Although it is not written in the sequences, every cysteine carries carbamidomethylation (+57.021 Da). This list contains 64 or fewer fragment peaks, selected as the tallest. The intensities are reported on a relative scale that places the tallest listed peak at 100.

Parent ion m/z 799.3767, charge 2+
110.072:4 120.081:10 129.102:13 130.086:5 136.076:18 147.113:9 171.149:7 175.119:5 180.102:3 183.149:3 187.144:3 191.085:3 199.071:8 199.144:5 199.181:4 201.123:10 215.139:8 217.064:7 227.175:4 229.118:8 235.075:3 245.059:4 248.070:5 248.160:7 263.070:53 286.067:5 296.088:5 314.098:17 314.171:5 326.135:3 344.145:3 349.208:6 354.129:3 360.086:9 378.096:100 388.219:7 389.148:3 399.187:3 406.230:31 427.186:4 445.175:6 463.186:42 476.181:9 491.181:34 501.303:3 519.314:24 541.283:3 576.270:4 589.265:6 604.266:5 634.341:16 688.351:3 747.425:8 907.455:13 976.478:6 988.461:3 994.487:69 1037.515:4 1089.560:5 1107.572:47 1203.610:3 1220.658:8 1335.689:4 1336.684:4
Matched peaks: {"b3": 378.10, "y9": 994.49, "b2": 263.07, "y10": 1107.57, "a4": 463.19, "b4": 491.18, "y4": 406.23, "y5": 519.31, "b3-64": 314.10, "y6": 634.34, "y1-18": 129.10, "y8": 907.46, "IS internal": 201.12, "SCID internal": 476.18, "y1": 147.11, "b3-18": 360.09, "b2-64": 199.07, "y7": 747.43, "y11": 1220.66, "DI internal": 229.12, "y4-18": 388.22, "y2": 248.16, "y3": 349.21, "y9-18": 976.48, "y10-18": 1089.56, "SC internal": 248.07, "y1-17": 130.09, "b5": 604.27, "y12+i": 1336.68, "b4-64": 427.19, "II-28 internal": 199.18, "y12": 1335.69, "a5": 576.27, "b2-18": 245.06, "II internal": 227.18, "DDI internal": 344.15, "CID internal": 389.15, "y5-18": 501.30, "a2": 235.08}
Putative IDs: {"M(+15.99)DDIISCIDIGTTK": "near certain, 99%"}
PTMs: oxidation on M1 | Theoretical neutral mass: 1596.7375 Da | Precursor error: +0.8 ppm | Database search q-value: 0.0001 | Taxon: Acetivibrio thermocellus | Neutral mass: 1596.739 Da

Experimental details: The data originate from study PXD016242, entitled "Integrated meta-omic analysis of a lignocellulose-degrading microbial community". Experimental condition: organism: SEM1b microbial consortium (Ruminiclostridium thermocellum, Coprothermobacter proteolyticus, Methanothermobacter thermautotrophicus and others); material: cells from culture; medium: spruce cellulose medium; time: 23 h. The protease used was trypsin. Instrument used: Q Exactive. Fragmentation used: HCD.